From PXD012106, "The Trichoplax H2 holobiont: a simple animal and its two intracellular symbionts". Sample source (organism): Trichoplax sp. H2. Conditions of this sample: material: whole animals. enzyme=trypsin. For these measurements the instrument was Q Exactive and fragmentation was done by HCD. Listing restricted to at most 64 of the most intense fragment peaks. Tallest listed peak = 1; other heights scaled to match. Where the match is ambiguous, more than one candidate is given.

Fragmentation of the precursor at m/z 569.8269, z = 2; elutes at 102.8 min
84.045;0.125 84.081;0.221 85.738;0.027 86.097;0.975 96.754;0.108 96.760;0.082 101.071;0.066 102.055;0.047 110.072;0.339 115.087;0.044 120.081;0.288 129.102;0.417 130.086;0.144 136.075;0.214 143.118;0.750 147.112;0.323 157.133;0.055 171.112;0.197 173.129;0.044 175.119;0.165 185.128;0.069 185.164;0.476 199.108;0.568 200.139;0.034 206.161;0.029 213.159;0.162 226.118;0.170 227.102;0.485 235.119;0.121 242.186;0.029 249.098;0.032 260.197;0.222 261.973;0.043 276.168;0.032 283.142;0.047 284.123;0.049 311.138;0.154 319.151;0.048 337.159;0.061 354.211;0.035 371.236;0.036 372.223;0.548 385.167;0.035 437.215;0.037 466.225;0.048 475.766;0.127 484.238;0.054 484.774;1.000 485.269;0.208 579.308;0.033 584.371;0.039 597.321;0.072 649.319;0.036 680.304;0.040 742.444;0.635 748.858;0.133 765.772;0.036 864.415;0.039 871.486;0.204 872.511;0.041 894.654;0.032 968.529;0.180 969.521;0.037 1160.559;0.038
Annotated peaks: 147.112 y1 +K, 372.223 y3 +PQ, 584.371 y5 +VL, 742.444 y7 +GT, 871.486 y8 +E, 968.529 y9 +P, 484.774 y9(2+), 171.112 b2 +AV, 129.102 y1-H2O, 130.086 y1-NH3, 354.211 y3-H2O, 475.766 y9-H2O(2+), 143.118 a2, 185.164 VL-CO internal, 199.108 PE-CO internal, 213.159 VL internal, 226.118 PQ internal, 227.102 PE internal, 284.123 PEG internal, 484.238 PEGTV internal, 597.321 PEGTVL internal, 84.045 imm. E-H2O, 84.081 imm. K-NH3, 86.097 imm. L/I, 101.071 imm. Q, 102.055 imm. E
Assignment: AVPEGTVLPQK
Confidence: 99%
Modifications: none | Elemental formula: C51H87N13O16 | Precursor error: -0.1 ppm | Intensity explained: 72% | Backbone bonds with an ion: 6 of 10 | Precursor neutral mass: 1137.639 Da | Order not shown by the fragments: A1-V2, G5-T6, V7-L8, P9-Q10